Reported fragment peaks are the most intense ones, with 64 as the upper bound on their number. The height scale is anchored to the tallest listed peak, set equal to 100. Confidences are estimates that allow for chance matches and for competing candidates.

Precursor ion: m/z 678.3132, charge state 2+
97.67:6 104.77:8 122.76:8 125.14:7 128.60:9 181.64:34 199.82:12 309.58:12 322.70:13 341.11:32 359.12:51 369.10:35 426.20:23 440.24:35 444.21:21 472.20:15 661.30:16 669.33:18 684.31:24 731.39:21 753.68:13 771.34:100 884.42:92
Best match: EDNIISEDHQR, 99%
Chemical formula: C54H86N18O23 | Mass error: +0.4 ppm | Backbone bonds with an ion: 5 of 10 | Neutral mass: 1354.612 Da | Residues whose order the peaks leave open: E1-N3, E7-D8, H9-R11
Peak labels: 771.34 = y6, 884.42 = y7, 359.12 = b3, 440.24 = y3, 341.11 = b3-H2O, 684.31 = y5, 472.20 = b4

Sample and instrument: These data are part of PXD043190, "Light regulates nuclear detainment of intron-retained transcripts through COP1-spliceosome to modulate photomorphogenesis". The sample was obtained from Arabidopsis thaliana. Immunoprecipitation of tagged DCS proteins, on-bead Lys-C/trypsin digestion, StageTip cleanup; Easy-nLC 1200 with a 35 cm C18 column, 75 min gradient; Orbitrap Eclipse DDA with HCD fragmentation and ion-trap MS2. Recorded for this sample: genotype: DCS2 overexpression (YFP tag); treatment: immunoprecipitation bait DCS2 (YFP tag). Proteins were cut into peptides with trypsin. The spectra were recorded with HCD fragmentation.